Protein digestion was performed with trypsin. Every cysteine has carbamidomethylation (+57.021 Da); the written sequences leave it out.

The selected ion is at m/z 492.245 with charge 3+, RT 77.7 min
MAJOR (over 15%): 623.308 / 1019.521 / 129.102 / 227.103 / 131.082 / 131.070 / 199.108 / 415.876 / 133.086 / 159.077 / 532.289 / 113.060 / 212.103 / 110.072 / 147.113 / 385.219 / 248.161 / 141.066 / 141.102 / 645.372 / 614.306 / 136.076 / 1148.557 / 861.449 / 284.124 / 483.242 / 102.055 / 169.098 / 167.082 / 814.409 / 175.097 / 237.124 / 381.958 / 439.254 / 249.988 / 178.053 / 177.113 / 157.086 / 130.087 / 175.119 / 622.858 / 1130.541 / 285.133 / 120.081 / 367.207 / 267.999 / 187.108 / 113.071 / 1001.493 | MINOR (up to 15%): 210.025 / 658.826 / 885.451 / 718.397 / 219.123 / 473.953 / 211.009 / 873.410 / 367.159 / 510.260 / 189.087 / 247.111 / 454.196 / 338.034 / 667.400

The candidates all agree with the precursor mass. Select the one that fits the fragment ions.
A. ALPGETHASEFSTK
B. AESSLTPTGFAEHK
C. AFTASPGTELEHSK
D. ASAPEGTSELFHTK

Choice D, ASAPEGTSELFHTK.

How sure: 0.99
Ions assigned: 147.113: y1, 248.161: y2, 385.219: y3, 532.289: y4, 645.372: y5, 861.449: y7, 1019.521: y9, 510.260: y9^2+, 1148.557: y10, 623.308: y11^2+, 415.876: y11^3+, 658.826: y12^2+, 159.077: b2, 129.102: y1-18, 130.087: y1-17, 367.207: y3-18, 1130.541: y10-18, 614.306: y11-18^2+, 141.066: b2-18, 212.103: b3-18, 131.082: a2, 141.102: int(AP-28), 169.098: int(AP), 189.087: int(TS), 199.108: int(PE-28), 227.103: int(PE), 284.124: int(PEG), 285.133: int(FH), 102.055: E immonium, 110.072: H immonium, 120.081: F immonium